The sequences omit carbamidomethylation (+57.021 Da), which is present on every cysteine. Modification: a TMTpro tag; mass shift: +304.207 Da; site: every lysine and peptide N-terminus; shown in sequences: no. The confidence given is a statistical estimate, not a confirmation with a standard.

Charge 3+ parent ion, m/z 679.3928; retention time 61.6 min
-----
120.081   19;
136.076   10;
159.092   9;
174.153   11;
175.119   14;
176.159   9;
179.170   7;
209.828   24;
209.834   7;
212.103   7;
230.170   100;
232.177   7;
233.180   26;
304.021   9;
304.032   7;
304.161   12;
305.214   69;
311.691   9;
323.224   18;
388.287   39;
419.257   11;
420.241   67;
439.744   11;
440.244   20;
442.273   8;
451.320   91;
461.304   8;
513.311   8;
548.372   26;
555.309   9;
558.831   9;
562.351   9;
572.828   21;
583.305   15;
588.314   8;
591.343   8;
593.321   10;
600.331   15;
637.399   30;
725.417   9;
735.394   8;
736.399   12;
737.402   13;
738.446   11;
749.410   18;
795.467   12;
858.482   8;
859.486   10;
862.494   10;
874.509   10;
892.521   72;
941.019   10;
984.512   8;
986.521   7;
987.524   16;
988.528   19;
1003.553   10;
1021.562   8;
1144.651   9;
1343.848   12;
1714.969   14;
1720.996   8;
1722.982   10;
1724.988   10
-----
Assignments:
451.320 y1 +K
637.399 y2 +W
738.446 y3 +T
795.467 y4 +G
892.521 y5 +P
1021.562 y6 +E
420.241 b1 +D
583.305 b2 +Y
1144.651 b4 +KE
572.828 b4 2+
874.509 y5-H2O
1003.553 y6-H2O
555.309 a2
725.417 internal-YKE
136.076 immonium Y
159.092 immonium W
305.214 tag ion
Putative peptide: DYKEPGTWK
Estimated probability: 99%
Formula: C76[13C]21H149N15[15N]6O25
Error: +0.3 ppm
From protein: Flavin-containing monooxygenase 3 (Fmo3, Q9EQ76)
Species: Rattus norvegicus

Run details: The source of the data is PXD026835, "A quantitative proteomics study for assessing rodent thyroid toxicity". This sample is of Rattus norvegicus origin. Experimental condition: strain: Wistar (RjHan:WI), male; material: liver; fraction: 2. Digested with trypsin. Instrument: Q Exactive HF; fragmentation: HCD.